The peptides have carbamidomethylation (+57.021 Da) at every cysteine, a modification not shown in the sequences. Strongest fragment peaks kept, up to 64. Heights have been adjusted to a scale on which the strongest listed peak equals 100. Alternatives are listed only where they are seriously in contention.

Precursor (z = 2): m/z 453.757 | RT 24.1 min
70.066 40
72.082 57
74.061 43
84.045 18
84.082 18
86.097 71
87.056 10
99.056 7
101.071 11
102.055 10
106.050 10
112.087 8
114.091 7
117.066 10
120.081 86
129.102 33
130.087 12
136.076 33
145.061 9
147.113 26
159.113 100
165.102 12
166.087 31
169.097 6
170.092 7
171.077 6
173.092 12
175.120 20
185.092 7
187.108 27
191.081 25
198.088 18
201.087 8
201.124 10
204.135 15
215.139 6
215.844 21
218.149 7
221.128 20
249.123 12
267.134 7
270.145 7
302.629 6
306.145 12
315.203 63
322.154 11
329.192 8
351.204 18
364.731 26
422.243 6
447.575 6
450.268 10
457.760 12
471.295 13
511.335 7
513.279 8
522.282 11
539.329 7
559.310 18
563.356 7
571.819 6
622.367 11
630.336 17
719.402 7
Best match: TARPLTTF (leaning) or SVTFGVPAK as its M+1 isotope (doubtful)
Another sequence also explains some of the peaks.
Matched peaks for the first candidate:
70.066 40 Imm-P
72.082 57 none
74.061 43 a1
84.045 18 none
84.082 18 none
86.097 71 Imm-L/I
87.056 10 none
99.056 7 none
101.071 11 none
102.055 10 none
106.050 10 none
112.087 8 Imm-R-NH3
114.091 7 none
117.066 10 none
120.081 86 Imm-F
129.102 33 none
130.087 12 none
136.076 33 none
145.061 9 none
147.113 26 none
159.113 100 none
165.102 12 none
166.087 31 y1
169.097 6 none
170.092 7 none
171.077 6 none
173.092 12 b2
175.120 20 none
185.092 7 none
187.108 27 none
191.081 25 none
198.088 18 none
201.087 8 none
201.124 10 none
204.135 15 none
215.139 6 none
215.844 21 none
218.149 7 none
221.128 20 none
249.123 12 y2-H2O
267.134 7 y2
270.145 7 none
302.629 6 none
306.145 12 none
315.203 63 none
322.154 11 none
329.192 8 b3
351.204 18 none
364.731 26 none
422.243 6 none
447.575 6 none
450.268 10 none
457.760 12 none
471.295 13 none
511.335 7 a5
513.279 8 none
522.282 11 none
539.329 7 b5
559.310 18 none
563.356 7 none
571.819 6 none
622.367 11 b6-H2O
630.336 17 none
719.402 7 none

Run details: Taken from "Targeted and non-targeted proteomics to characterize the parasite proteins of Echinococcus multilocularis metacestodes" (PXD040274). The origin of the sample is Echinococcus multilocularis. Sample details: material: metacestode vesicle tissue; method: nanoLC C18, Q Exactive, data-dependent label-free. The protease here was trypsin. Fragmented by HCD.